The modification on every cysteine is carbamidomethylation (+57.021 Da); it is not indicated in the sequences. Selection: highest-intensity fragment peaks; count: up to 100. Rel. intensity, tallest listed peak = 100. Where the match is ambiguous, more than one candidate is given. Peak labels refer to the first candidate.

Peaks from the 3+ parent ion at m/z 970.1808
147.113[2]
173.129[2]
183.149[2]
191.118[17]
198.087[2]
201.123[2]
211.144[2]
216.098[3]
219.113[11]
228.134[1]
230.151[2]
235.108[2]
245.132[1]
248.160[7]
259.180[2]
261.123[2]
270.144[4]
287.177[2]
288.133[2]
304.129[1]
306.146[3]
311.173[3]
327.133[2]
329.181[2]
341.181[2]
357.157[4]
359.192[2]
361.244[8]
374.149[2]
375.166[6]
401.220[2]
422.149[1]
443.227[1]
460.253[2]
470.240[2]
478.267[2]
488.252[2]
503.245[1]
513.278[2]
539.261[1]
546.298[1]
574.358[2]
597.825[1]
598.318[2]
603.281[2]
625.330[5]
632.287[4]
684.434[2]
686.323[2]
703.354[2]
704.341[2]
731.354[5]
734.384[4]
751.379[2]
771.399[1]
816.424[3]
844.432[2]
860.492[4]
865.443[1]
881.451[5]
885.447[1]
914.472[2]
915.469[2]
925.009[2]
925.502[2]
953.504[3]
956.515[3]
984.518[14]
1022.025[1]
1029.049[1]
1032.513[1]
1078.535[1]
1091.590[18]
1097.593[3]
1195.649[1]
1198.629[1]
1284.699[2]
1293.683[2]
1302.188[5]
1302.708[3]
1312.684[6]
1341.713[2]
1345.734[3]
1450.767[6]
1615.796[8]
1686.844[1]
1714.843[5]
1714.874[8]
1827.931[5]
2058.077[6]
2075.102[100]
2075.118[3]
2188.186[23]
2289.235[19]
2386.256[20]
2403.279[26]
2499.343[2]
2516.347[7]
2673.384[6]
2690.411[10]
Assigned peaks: 147.113 (y1 +K), 248.160 (y2 +T), 361.244 (y3 +L), 574.358 (y5 +NV), 734.384 (y6 +C), 881.451 (y7 +F), 1091.590 (y9 +PL), 546.298 (y9(2+)), 1450.767 (y12 +PYV), 860.492 (y14(2+) +LR), 925.009 (y15(2+) +E), 2075.102 (y17 +PE), 2188.186 (y18 +L), 2289.235 (y19 +T), 2403.279 (y20 +N), 2516.347 (y21 +L), 1302.188 (y22(2+) +S), 2690.411 (y23 +S), 1345.734 (y23(2+)), 219.113 (b2 +AF), 306.146 (b3 +S), 230.151 (y2-H2O), 2058.077 (y17-NH3), 1029.049 (y17-H2O(2+)), 2386.256 (y20-NH3), 2499.343 (y21-NH3), 1293.683 (y22-NH3(2+)), 2673.384 (y23-NH3), 288.133 (b3-H2O), 375.166 (b4-H2O), 488.252 (b5-H2O), 603.281 (b6-NH3), 703.354 (b7-H2O), 816.424 (b8-H2O), 914.472 (b9-NH3), 191.118 (a2), 173.129 (internal SL-CO), 183.149 (internal LP-CO), 198.087 (internal NT-H2O), 201.123 (internal SL), 211.144 (internal LP), 216.098 (internal NT), 228.134 (internal LN), 235.108 (internal FS), 261.123 (internal PY), 311.173 (internal LNT-H2O), 329.181 (internal LNT), 374.149 (internal CNV), 422.149 (internal FCN), 625.330 (internal PEELR), 632.287 (internal PLFCN), 731.354 (internal PLFCNV), 915.469 (b9-NH3 isotope)
Best candidate: AFSSLNTLPEELRPYVPLFCNVLTK
Certainty: 0.99
PTMs: only the fixed ones; Theoretical neutral mass: 2907.5205 Da; Intensity explained: 75%; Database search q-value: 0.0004; Stretches of unproven order: A1-F2, P9-E10, L12-R13, P14-V16, P17-L18, N21-V22

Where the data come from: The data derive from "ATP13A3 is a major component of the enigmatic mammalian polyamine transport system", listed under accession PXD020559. Source species: Cricetulus griseus. The study asks why mutant Chinese hamster ovary cells (CHO-MG) take up less polyamine and resist the polyamine synthesis inhibitor MGBG. Label-free membrane proteomics compared four biological replicates each of wild-type CHO and CHO-MG cells, alongside genome sequencing and knockdown or complementation of ATP13A3. Recorded for this sample: strain: CHO cells; material: cells; extract: membrane fraction. The digesting enzyme was trypsin. The peptides were measured on Q Exactive HF. Note that fragments of known charge are reported as if singly charged.